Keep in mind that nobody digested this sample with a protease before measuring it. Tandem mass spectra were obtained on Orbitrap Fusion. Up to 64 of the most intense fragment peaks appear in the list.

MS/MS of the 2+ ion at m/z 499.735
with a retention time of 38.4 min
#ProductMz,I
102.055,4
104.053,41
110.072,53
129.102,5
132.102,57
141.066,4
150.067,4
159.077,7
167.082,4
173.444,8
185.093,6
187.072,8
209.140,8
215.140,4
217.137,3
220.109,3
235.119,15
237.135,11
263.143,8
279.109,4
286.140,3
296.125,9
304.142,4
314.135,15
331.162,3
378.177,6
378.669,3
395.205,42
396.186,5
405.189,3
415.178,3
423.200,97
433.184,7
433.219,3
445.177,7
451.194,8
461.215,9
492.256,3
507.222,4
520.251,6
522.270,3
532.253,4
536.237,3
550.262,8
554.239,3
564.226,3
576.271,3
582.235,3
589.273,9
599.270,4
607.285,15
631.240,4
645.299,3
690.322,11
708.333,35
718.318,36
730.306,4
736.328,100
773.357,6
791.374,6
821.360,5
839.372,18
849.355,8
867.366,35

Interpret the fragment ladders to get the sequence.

Precursor m/z 499.735 at 2+ works out to 997.455 Da neutral mass.

Stepping through the y ions from the C-terminus, beginning from water plus a proton (19.018):
y1 132.102: +113.084 = L/I
y2 263.143: +131.041 = M
y 576.271: +313.128 = a gap that this step does not resolve
Last y ion to whole peptide (MH+): 422.19 = a gap that this step does not resolve

The b ions, taken from the N-terminus, build up from a proton (1.007):
b 187.072: +186.065 = perhaps W, or A + D, or E + G (order unknown)
b 286.140: +99.068 = V
b 423.200: +137.060 = H
b 520.251: +97.051 = P
b 607.285: +87.034 = S
b 736.328: +129.043 = E
b 867.366: +131.038 = M
Step from the final b ion to the whole peptide (MH+ - H2O): 113.09 = L/I

These singly charged ions give only part of the sequence: <gap 186.065>VHPSEML. Read L as L or I.

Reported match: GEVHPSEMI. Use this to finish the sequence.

- GE: calculated 186.064, observed 186.065
The peptide's calculated mass is 997.454 Da.

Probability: 99%
Labelled peaks: Imm-E at 102.055 | Imm-M at 104.053 | Imm-H at 110.072 | y1 at 132.102 | a2 at 159.077 | int PS-H2O at 167.082 | int PS at 185.093 | b2 at 187.072 | int VH-CO at 209.140 | int HP at 235.119 | int VH at 237.135 | y2 at 263.143 | b3 at 286.140 | int PSE-H2O at 296.125 | int PSE at 314.135 | a4 at 395.205 | b4-H2O at 405.189 | b4 at 423.200 | int PSEM at 445.177 | int HPSE at 451.194 | a5 at 492.256 | b5 at 520.251 | y5 at 576.271 | b6-H2O at 589.273 | b6 at 607.285 | a7 at 708.333 | b7-H2O at 718.318 | b7 at 736.328 | a8 at 839.372 | b8-H2O at 849.355 | b8 at 867.366